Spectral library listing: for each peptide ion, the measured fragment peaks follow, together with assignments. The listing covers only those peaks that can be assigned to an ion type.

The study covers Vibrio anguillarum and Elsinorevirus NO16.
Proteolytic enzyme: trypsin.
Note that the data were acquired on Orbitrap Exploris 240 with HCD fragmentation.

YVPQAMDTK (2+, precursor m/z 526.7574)
mz:129.10 int:17 <y1-H2O>
mz:136.08 int:100 <imm Y>
mz:147.11 int:14 <y1>
mz:226.12 int:25 <internal PQ>
mz:235.14 int:83 <a2>
mz:248.16 int:48 <y2>
mz:297.15 int:26 <internal PQA>
mz:395.69 int:17 <y7++>
mz:494.23 int:10 <y4>
mz:543.22 int:24 <internal PQAMD>
mz:565.26 int:24 <y5>
mz:676.30 int:10 <y6-NH3>
mz:693.33 int:10 <y6>
mz:790.37 int:44 <y7>
Reliability: confident

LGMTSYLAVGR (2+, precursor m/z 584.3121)
mz:104.05 int:100 <imm M>
mz:136.08 int:17 <imm Y>
mz:143.12 int:11 <a2>
mz:158.09 int:6 <y1-NH3>
mz:161.07 int:4 <internal GM-CO>
mz:171.11 int:24 <b2>
mz:175.12 int:19 <y1>
mz:185.13 int:5 <internal LA>
mz:189.07 int:6 <internal GM>
mz:205.10 int:7 <internal MT-CO>
mz:215.08 int:4 <internal MT-H2O>
mz:215.11 int:11 <y2-NH3>
mz:223.11 int:7 <internal SY-CO>
mz:232.14 int:20 <y2>
mz:233.09 int:11 <internal MT>
mz:249.16 int:4 <internal YL-CO>
mz:251.10 int:8 <internal SY>
mz:272.11 int:8 <internal GMT-H2O>
mz:277.16 int:4 <internal YL>
mz:290.12 int:11 <internal GMT>
mz:314.18 int:8 <y3-NH3>
mz:331.21 int:16 <y3>
mz:348.19 int:8 <internal YLA>
mz:364.19 int:8 <internal SYL>
mz:402.25 int:38 <y4>
mz:515.33 int:43 <y5>
mz:678.39 int:44 <y6>
mz:747.42 int:4 <y7-H2O>
mz:765.42 int:86 <y7>
mz:848.46 int:5 <y8-H2O>
mz:866.47 int:97 <y8>
mz:997.51 int:19 <y9>
mz:1036.52 int:7 <y10-H2O>
mz:1054.54 int:59 <y10>
Reliability: confident

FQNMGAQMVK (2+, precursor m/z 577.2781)
mz:101.07 int:6 <imm Q>
mz:104.05 int:4 <imm M>
mz:120.08 int:100 <imm F>
mz:129.07 int:2 <internal GA>
mz:129.10 int:5 <y1-H2O>
mz:130.09 int:5 <y1-NH3>
mz:147.11 int:9 <y1>
mz:200.10 int:2 <internal AQ>
mz:203.12 int:1 <internal MV-CO>
mz:218.10 int:1 <internal NM-CO>
mz:231.11 int:2 <internal MV>
mz:243.11 int:3 <internal QN>
mz:246.09 int:3 <internal NM>
mz:246.18 int:5 <y2>
mz:248.14 int:1 <a2>
mz:257.12 int:7 <internal GAQ>
mz:259.11 int:9 <b2-NH3>
mz:260.11 int:3 <internal QM>
mz:276.13 int:16 <b2>
mz:303.11 int:3 <internal NMG>
mz:359.18 int:2 <internal QMV>
mz:373.15 int:3 <b3-NH3>
mz:374.15 int:4 <internal QNM>
mz:377.22 int:6 <y3>
mz:388.17 int:5 <internal MGAQ>
mz:390.18 int:5 <b3>
mz:488.25 int:3 <y4-NH3>
mz:505.28 int:3 <y4>
mz:764.38 int:7 <y7>
mz:861.40 int:4 <y8-NH3>
mz:878.42 int:15 <y8>
Reliability: confident

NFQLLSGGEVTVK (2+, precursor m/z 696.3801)
mz:101.07 int:70 <imm Q>
mz:120.08 int:46 <imm F>
mz:129.10 int:10 <y1-H2O>
mz:130.09 int:11 <y1-NH3>
mz:147.11 int:22 <y1>
mz:173.13 int:6 <internal LS-CO>
mz:201.12 int:10 <internal LS>
mz:214.15 int:21 <internal QL-CO>
mz:234.12 int:93 <a2>
mz:242.15 int:15 <internal QL>
mz:246.18 int:15 <y2>
mz:248.14 int:6 <internal FQ-CO>
mz:262.12 int:34 <b2>
mz:276.13 int:23 <internal FQ>
mz:331.13 int:20 <internal SGGE>
mz:347.23 int:38 <y3>
mz:372.16 int:10 <b3-H2O>
mz:373.15 int:16 <b3-NH3>
mz:390.18 int:100 <b3>
mz:446.30 int:23 <y4>
mz:503.26 int:20 <b4>
mz:556.81 int:12 <y11-H2O++>
mz:632.37 int:7 <y6>
mz:689.38 int:38 <y7>
mz:776.41 int:88 <y8>
mz:871.49 int:7 <y9-H2O>
mz:889.50 int:76 <y9>
mz:1002.58 int:46 <y10>
mz:1113.62 int:11 <y11-NH3>
mz:1130.64 int:18 <y11>
Reliability: confident

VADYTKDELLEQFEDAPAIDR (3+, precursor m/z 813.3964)
mz:101.07 int:18 <imm Q>
mz:102.06 int:12 <imm E>
mz:120.08 int:100 <imm F>
mz:136.08 int:22 <imm Y>
mz:143.12 int:13 <a2>
mz:171.11 int:18 <b2>
mz:175.12 int:48 <y1>
mz:185.13 int:10 <internal AI>
mz:243.14 int:12 <internal EL>
mz:273.12 int:12 <y2-NH3>
mz:286.14 int:12 <b3>
mz:554.29 int:13 <y5-NH3>
mz:571.32 int:49 <y5>
mz:642.36 int:61 <y6>
mz:757.38 int:47 <y7>
mz:886.42 int:35 <y8>
mz:1033.50 int:35 <y9>
mz:1035.51 int:29 <b9>
mz:1277.63 int:12 <b11>
Reliability: confident